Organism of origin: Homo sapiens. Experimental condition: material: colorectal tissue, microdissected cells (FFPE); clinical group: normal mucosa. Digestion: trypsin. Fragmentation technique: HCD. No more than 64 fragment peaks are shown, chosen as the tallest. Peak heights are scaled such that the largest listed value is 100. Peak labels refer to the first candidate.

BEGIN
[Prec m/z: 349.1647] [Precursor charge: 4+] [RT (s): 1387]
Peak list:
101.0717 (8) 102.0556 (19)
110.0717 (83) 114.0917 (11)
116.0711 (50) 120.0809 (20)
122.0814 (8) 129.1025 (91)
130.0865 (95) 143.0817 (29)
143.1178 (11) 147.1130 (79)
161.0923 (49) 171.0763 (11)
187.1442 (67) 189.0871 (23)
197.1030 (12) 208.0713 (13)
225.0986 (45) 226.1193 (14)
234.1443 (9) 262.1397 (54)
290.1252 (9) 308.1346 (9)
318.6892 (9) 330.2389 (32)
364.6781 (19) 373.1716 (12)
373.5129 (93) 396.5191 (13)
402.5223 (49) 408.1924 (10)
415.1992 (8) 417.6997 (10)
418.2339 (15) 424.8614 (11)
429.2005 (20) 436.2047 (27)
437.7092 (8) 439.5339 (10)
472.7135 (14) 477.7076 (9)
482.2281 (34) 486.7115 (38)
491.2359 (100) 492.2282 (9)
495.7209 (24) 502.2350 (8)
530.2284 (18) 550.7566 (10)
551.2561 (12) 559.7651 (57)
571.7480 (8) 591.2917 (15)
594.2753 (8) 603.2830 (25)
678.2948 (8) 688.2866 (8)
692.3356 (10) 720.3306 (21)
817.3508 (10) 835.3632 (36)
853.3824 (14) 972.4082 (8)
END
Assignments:
- 147.1130: y1 +K
- 262.1397: y2 +D
- 678.2948: y6
- 417.6997: y7++ +R
- 491.2359: y8++ +F
- 559.7651: y9++ +H
- 373.5129: y9+++
- 603.2830: y10++ +S
- 402.5223: y10+++
- 436.2047: y11+++ +T
- 189.0871: b2 +ST
- 437.7092: b8++
- 502.2350: b9++ +E
- 129.1025: y1-H2O
- 130.0865: y1-NH3
- 373.1716: y3-H2O
- 482.2281: y8-H2O++
- 550.7566: y9-H2O++
- 551.2561: y9-NH3++
- 594.2753: y10-H2O++
- 171.0763: b2-H2O
- 429.2005: b8-NH3++
- 161.0923: a2
- 197.1030: SH-CO internal
- 225.0986: SH internal
- 102.0556: Imm-E
- 110.0717: Imm-H
- 120.0809: Imm-F
Potential peptides:
1) STSHFRTGEEDK | very strong
Modifications: none
Chemical formula: C57H88N18O23
Monoisotopic mass: 1392.6270 Da
Precursor error: +1.9 ppm
Matched intensity: 64%
Cleavages seen: 10 of 11
Species: Homo sapiens
Observed mass: 1392.630 Da
Residues whose order the peaks leave open: T7-G8